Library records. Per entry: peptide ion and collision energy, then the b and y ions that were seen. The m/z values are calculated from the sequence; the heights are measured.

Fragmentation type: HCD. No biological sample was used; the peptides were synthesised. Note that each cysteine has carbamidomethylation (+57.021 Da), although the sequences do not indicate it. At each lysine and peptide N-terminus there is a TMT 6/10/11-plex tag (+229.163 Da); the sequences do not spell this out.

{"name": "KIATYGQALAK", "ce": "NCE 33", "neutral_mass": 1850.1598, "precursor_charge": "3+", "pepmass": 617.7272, "MZ": [294.218, 350.760, 376.276, 386.278, 436.802, 447.313, 518.334, 546.845, 560.397, 587.428, 610.874, 631.434, 646.392, 702.934, 738.453, 759.493, 816.514, 872.597, 979.577, 1035.660, 1080.625, 1092.682], "abundance": [0.040, 0.120, 0.330, 0.270, 0.360, 0.690, 0.280, 0.290, 0.470, 0.050, 0.940, 0.430, 1.000, 0.300, 0.140, 0.100, 0.190, 0.050, 0.100, 0.040, 0.040, 0.040], "assignment": ["b1^2+", "b2^2+", "y1", "b3^2+", "b4^2+", "y2", "b5^2+", "b6^2+", "y3", "b1", "b7^2+", "y4", "b8^2+", "b9^2+", "b10^2+", "y5", "y6", "b4", "y7", "b5", "y8", "b6"]}

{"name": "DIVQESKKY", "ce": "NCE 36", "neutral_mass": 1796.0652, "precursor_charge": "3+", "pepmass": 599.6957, "MZ": [182.081, 345.197, 458.281, 492.318, 539.339, 556.839, 557.350, 620.869, 629.874, 670.403, 685.408, 726.945, 814.451, 901.483, 983.629, 1112.672, 1240.730], "abundance": [0.320, 1.000, 0.760, 0.590, 0.620, 0.120, 0.620, 0.500, 0.190, 0.710, 0.390, 0.620, 0.560, 0.170, 0.160, 0.210, 0.150], "assignment": ["y1", "b1", "b2", "y4^2+", "y2", "y5^2+", "b3", "y6^2+", "b7^2+", "y7^2+", "b4", "y8^2+", "b5", "b6", "y4", "y5", "y6"]}

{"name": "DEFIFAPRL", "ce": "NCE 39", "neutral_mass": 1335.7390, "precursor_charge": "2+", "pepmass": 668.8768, "MZ": [132.102, 288.203, 345.197, 385.256, 456.293, 474.240, 603.361, 621.308, 716.445, 734.392, 863.514, 881.461, 952.498, 992.556], "abundance": [0.020, 0.020, 0.550, 0.250, 0.130, 0.560, 0.250, 1.000, 0.080, 0.890, 0.180, 0.500, 0.280, 0.270], "assignment": ["y1", "y2", "b1", "y3", "y4", "b2", "y5", "b3", "y6", "b4", "y7", "b5", "b6", "y8"]}

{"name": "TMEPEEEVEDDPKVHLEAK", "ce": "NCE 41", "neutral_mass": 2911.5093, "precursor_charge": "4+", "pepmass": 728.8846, "MZ": [331.218, 376.276, 413.753, 447.313, 460.631, 462.258, 498.973, 576.355, 591.301, 641.916, 688.354, 689.440, 690.442, 747.956, 805.469, 817.396, 826.498, 869.991, 919.525, 925.567, 946.439, 994.482, 1075.482, 1174.550, 1418.620, 1533.646], "abundance": [0.150, 0.180, 0.050, 0.300, 0.090, 0.260, 0.010, 0.390, 1.000, 0.040, 0.040, 0.320, 0.720, 0.050, 0.030, 0.340, 0.170, 0.050, 0.030, 0.050, 0.210, 0.030, 0.190, 0.020, 0.010, 0.030], "assignment": ["b1", "y1", "y5^2+", "y2", "y8^3+", "b2", "y9^3+", "y3", "b3", "y7^2+", "b4", "y4", "y8^2+", "y9^2+", "y10^2+", "b5", "y5", "y11^2+", "y12^2+", "y6", "b6", "b13^2+", "b7", "b8", "b10", "b11"]}

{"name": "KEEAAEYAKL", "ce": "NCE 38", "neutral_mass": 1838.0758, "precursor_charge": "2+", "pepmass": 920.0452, "MZ": [489.360, 494.297, 558.819, 560.397, 587.428, 640.350, 675.869, 716.471, 723.460, 845.513, 852.503, 854.498, 916.550, 923.540, 987.588, 994.577, 1116.630, 1123.620, 1252.662, 1279.693, 1350.731], "abundance": [0.826, 0.058, 0.261, 0.580, 0.797, 0.159, 0.072, 0.594, 0.696, 0.710, 0.290, 1.000, 0.507, 0.290, 0.406, 0.348, 0.870, 0.304, 0.362, 0.449, 0.406], "assignment": ["y2", "b5^2+", "b6^2+", "y3", "b1", "b7^2+", "b8^2+", "b2", "y4", "b3", "y5", "b9^2+", "b4", "y6", "b5", "y7", "b6", "y8", "y9", "b7", "b8"]}

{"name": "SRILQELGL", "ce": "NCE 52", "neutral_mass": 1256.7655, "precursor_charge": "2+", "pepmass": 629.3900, "MZ": [132.102, 189.123, 302.207, 317.202, 350.239, 414.269, 473.303, 478.790, 586.387, 699.471, 827.530, 956.573], "abundance": [1.000, 0.581, 0.065, 0.452, 0.323, 0.581, 0.549, 0.194, 0.161, 0.452, 0.194, 0.065], "assignment": ["y1", "y2", "y3", "b1", "b4^2+", "b5^2+", "b2", "b6^2+", "b3", "b4", "b5", "b6"]}

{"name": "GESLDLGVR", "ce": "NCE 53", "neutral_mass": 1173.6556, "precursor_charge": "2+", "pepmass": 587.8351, "MZ": [175.119, 274.187, 287.192, 331.209, 416.234, 444.293, 503.266, 559.320, 616.350, 672.404, 731.377, 759.436, 844.461, 901.483], "abundance": [1.000, 0.070, 0.200, 0.130, 0.420, 0.760, 0.510, 0.030, 0.140, 0.020, 0.690, 0.030, 0.020, 0.020], "assignment": ["y1", "y2", "b1", "y3", "b2", "y4", "b3", "y5", "b4", "y6", "b5", "y7", "b6", "b7"]}

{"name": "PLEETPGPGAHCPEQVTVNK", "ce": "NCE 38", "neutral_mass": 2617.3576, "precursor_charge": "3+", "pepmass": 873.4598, "MZ": [327.223, 376.276, 440.307, 490.319, 569.350, 572.332, 589.387, 652.348, 658.346, 690.435, 698.392, 720.877, 738.361, 789.503, 799.440, 833.433, 851.409, 861.943, 896.493, 910.470, 915.438, 917.562, 953.514, 960.994, 964.972, 1046.604, 1107.588, 1143.657, 1146.578, 1178.625, 1303.688, 1315.684, 1440.747, 1475.715], "abundance": [0.020, 0.450, 0.210, 0.870, 0.330, 0.040, 0.420, 0.040, 0.640, 0.960, 0.560, 0.060, 0.330, 0.350, 1.000, 0.060, 0.100, 0.030, 0.030, 0.100, 0.090, 0.180, 0.350, 0.020, 0.030, 0.070, 0.190, 0.750, 0.010, 0.480, 0.120, 0.080, 0.020, 0.010], "assignment": ["b1", "y1", "b2", "y2", "b3", "y8^2+", "y3", "y9^2+", "b11^2+", "y4", "b4", "y10^2+", "b12^2+", "y5", "b5", "y13^2+", "b14^2+", "y14^2+", "b6", "y15^2+", "b15^2+", "y6", "b7", "y16^2+", "b16^2+", "y7", "b9", "y8", "y19^2+", "b10", "y9", "b11", "y10", "b12"]}

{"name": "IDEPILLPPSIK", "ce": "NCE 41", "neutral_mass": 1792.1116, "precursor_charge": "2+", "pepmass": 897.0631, "MZ": [343.254, 376.276, 458.281, 489.360, 576.392, 587.324, 673.445, 684.377, 770.497, 797.461, 883.581, 910.545, 996.665, 1023.629], "abundance": [0.230, 0.410, 0.980, 0.130, 0.170, 0.540, 0.400, 0.290, 1.000, 0.550, 0.090, 0.390, 0.020, 0.110], "assignment": ["b1", "y1", "b2", "y2", "y3", "b3", "y4", "b4", "y5", "b5", "y6", "b6", "y7", "b7"]}

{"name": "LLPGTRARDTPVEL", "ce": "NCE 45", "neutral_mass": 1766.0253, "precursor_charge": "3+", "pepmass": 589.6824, "MZ": [132.102, 261.145, 343.254, 434.284, 456.338, 457.266, 469.803, 528.793, 547.853, 558.313, 605.367, 610.413, 656.354, 704.417, 711.460, 712.896, 900.479], "abundance": [0.370, 0.030, 1.000, 0.070, 0.940, 0.050, 0.030, 0.020, 0.070, 0.020, 0.030, 0.070, 0.070, 0.030, 0.030, 0.020, 0.020], "assignment": ["y1", "y2", "b1", "b6^2+", "b2", "y4", "b7^2+", "y9^2+", "b8^2+", "y5", "b9^2+", "b4", "y12^2+", "b11^2+", "b5", "y13^2+", "y8"]}

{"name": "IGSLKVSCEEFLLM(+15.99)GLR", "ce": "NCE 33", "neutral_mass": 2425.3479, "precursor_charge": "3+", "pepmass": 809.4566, "MZ": [175.119, 288.203, 343.254, 345.224, 400.276, 479.328, 487.308, 492.260, 528.863, 572.379, 600.392, 605.344, 652.394, 716.915, 718.428, 781.437, 854.971, 865.496, 911.513, 913.989, 957.650, 968.055, 970.531, 994.539, 1014.047, 1041.573, 1042.558, 1056.718, 1070.083, 1123.582, 1126.625, 1143.750, 1283.612, 1370.644, 1469.713, 1561.866], "abundance": [0.390, 0.040, 0.340, 0.160, 0.090, 0.420, 0.140, 0.020, 0.380, 0.320, 0.110, 0.040, 0.150, 0.360, 0.030, 0.940, 1.000, 0.060, 0.830, 0.030, 0.030, 0.290, 0.020, 0.060, 0.020, 0.070, 0.190, 0.030, 0.050, 0.030, 0.110, 0.030, 0.040, 0.100, 0.040, 0.020], "assignment": ["y1", "y2", "b1", "y3", "b2", "b5^2+", "b3", "y4", "b6^2+", "b7^2+", "b4", "y5", "b8^2+", "b9^2+", "y6", "b10^2+", "b11^2+", "y7", "b12^2+", "y13^2+", "b5", "b13^2+", "y14^2+", "y8", "y15^2+", "b14^2+", "y16^2+", "b6", "b15^2+", "y9", "b16^2+", "b7", "y10", "y11", "y12", "b10"]}

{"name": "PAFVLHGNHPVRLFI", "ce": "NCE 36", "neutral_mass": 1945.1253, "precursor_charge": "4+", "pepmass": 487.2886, "MZ": [132.102, 279.170, 372.742, 397.224, 398.260, 401.559, 434.919, 441.271, 447.774, 476.284, 518.967, 526.804, 533.306, 545.328, 548.355, 556.661, 595.333, 601.835, 605.684, 644.397, 647.424, 651.875, 699.896, 701.409, 744.477, 757.481, 881.536, 894.540, 951.561, 995.578, 1052.600, 1065.604], "abundance": [0.080, 0.040, 0.350, 0.080, 0.570, 0.010, 0.020, 0.040, 0.100, 0.150, 0.050, 0.090, 0.250, 1.000, 0.150, 0.010, 0.460, 0.090, 0.010, 0.540, 0.240, 0.130, 0.010, 0.040, 0.550, 0.250, 0.050, 0.040, 0.010, 0.030, 0.100, 0.020], "assignment": ["y1", "y2", "y6^2+", "y10^3+", "b2", "b9^3+", "y11^3+", "y7^2+", "b6^2+", "b7^2+", "b12^3+", "y9^2+", "b8^2+", "b3", "y4", "b13^3+", "y10^2+", "b9^2+", "b14^3+", "b4", "y5", "y11^2+", "b11^2+", "y12^2+", "y6", "b5", "y7", "b6", "b7", "y8", "y9", "b8"]}